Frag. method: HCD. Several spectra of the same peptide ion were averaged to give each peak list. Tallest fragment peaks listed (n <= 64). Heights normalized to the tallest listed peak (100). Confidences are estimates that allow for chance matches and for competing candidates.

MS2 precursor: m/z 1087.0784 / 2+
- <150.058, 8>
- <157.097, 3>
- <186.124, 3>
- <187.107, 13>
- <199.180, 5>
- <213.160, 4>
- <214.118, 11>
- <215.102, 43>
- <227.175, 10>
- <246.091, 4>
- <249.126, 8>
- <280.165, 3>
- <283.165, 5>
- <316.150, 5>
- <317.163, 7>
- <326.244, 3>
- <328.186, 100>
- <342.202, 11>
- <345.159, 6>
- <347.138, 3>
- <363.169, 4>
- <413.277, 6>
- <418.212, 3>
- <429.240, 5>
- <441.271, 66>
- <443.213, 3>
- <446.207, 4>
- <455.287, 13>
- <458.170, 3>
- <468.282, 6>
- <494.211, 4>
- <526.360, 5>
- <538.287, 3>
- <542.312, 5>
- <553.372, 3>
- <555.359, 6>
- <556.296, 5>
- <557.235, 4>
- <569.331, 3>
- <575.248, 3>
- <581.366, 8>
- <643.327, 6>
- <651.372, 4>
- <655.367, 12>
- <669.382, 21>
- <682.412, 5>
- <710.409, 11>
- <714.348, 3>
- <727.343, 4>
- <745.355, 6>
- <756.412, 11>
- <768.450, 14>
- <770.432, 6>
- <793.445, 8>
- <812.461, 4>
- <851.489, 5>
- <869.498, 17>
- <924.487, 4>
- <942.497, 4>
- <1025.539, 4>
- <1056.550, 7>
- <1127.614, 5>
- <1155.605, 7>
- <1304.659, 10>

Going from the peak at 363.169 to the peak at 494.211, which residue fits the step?
That is a gap of 131.042, so it matches methionine (M) (residue mass 131.040).

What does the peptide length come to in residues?
21 residues.

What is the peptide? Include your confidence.
DVLLLDVTPLSLGIETMGGVM
ID confidence: 0.98

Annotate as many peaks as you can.
150.058 [y1]; 249.126 [y2]; 363.169 [y4]; 494.211 [y5]; 1304.659 [y13]; 215.102 [b2]; 328.186 [b3]; 441.271 [b4]; 669.382 [b6]; 768.450 [b7]; 869.498 [b8]; 345.159 [y4-H2O]; 651.372 [b6-H2O]; 851.489 [b8-H2O]; 187.107 [a2]; 413.277 [a4]; 157.097 [GV internal]; 199.180 [LL-CO internal]; 213.160 [VL internal]; 214.118 [GGV internal]; 227.175 [LL internal]; 246.091 [MGG internal]; 316.150 [DVT internal]; 326.244 [VLL internal]; 342.202 [LLD internal]; 347.138 [TMGG internal]; 429.240 [LDVT internal]; 455.287 [LLLD internal]; 468.282 [PLSLG internal]; 581.366 [PLSLGI internal]

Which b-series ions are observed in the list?
b2, b3, b4, b6, b7 and b8.

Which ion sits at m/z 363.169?
Ion y4 is the peak at m/z 363.169: the last 4 residues (GGVM), charge 1+.

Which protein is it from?
Chaperone protein DnaK (dnaK, P0A6Y8), residues 388 to 408.

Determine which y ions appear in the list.
y1, y2, y4, y5 and y13.